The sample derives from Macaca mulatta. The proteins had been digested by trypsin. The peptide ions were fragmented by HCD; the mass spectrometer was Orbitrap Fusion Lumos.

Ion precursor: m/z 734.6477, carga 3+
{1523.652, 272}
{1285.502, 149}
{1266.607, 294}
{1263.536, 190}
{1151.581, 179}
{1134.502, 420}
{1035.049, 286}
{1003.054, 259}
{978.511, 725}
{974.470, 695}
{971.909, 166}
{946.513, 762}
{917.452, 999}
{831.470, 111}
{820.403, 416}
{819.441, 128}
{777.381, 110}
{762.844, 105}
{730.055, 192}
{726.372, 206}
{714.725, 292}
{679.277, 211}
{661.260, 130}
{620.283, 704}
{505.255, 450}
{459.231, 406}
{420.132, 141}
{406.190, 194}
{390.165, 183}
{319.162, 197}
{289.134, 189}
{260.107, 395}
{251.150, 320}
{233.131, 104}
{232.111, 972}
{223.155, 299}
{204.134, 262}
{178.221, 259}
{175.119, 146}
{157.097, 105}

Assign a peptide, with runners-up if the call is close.
C[+57.0215]VC[+57.0215]KMPYEC[+57.0215]GPSLDVC[+57.0215]AR (prob. 99%)

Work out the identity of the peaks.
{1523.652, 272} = y13
{1285.502, 149} = b10
{1266.607, 294} = n/a
{1263.536, 190} = y11
{1151.581, 179} = n/a
{1134.502, 420} = y10
{1035.049, 286} = n/a
{1003.054, 259} = n/a
{978.511, 725} = n/a
{974.470, 695} = y9
{971.909, 166} = y16(2+)
{946.513, 762} = n/a
{917.452, 999} = y8
{831.470, 111} = n/a
{820.403, 416} = y7
{819.441, 128} = n/a
{777.381, 110} = n/a
{762.844, 105} = n/a
{730.055, 192} = n/a
{726.372, 206} = n/a
{714.725, 292} = n/a
{679.277, 211} = b5
{661.260, 130} = b5-H2O
{620.283, 704} = y5
{505.255, 450} = y4
{459.231, 406} = y8(2+)
{420.132, 141} = b3
{406.190, 194} = y3
{390.165, 183} = int PYE
{319.162, 197} = n/a
{289.134, 189} = int C[+57.0215]K
{260.107, 395} = b2
{251.150, 320} = n/a
{233.131, 104} = n/a
{232.111, 972} = a2
{223.155, 299} = n/a
{204.134, 262} = n/a
{178.221, 259} = n/a
{175.119, 146} = y1
{157.097, 105} = n/a

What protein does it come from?
Complement component C7 (C7, A0A1D5Q0A8), residues 725 to 742; it is shared, with other genes numbering 1.

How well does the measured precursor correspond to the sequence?
From the calculated m/z, 734.6471, an error of +0.8 ppm follows.